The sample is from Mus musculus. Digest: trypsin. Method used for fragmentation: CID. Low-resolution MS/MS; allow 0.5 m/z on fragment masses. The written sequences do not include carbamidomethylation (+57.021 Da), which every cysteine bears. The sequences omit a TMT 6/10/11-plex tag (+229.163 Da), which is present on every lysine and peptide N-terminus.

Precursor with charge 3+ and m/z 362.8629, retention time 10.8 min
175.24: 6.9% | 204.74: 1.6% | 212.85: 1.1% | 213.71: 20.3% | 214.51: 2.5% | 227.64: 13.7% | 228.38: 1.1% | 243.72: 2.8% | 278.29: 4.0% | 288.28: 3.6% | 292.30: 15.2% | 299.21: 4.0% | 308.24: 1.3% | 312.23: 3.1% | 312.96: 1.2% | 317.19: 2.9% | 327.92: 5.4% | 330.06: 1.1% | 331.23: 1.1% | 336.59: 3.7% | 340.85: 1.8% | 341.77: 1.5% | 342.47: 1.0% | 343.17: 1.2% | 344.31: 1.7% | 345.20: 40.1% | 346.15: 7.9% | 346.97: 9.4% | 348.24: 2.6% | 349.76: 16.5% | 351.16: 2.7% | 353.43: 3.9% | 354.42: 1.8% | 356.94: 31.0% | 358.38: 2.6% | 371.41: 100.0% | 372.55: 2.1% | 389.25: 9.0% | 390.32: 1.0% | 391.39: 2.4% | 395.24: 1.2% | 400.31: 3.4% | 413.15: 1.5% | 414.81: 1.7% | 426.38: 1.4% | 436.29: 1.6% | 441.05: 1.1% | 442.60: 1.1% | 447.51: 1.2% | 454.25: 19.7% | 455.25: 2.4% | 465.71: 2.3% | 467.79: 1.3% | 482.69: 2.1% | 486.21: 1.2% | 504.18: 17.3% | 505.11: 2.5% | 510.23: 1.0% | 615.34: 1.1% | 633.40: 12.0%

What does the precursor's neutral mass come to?
Neutral mass: 1085.567 Da; formula: (m/z − 1.00728) × 3.

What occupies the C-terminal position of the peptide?
Arginine (R).

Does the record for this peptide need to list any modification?
Modifications to report: none.

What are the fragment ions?
mz,ion
175.24,y1+
227.64,b2++
288.28,y2+
292.30,b3++
349.76,b4++
356.94,p-H2O+++
389.25,y3+
390.32,y3+ isotope
400.31,b5++
454.25,b2+
455.25,b2+ isotope
504.18,y4+
505.11,y4+ isotope
633.40,y5+

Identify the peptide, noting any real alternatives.
SHEDTLR
ID confidence: 0.99

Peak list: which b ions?
b2, b3, b4 and b5.

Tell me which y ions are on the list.
y1, y2, y3, y4 and y5.

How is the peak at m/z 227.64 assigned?
The signal at m/z 227.64 corresponds to b2++, namely the first 2 residues (SH), charge 2+.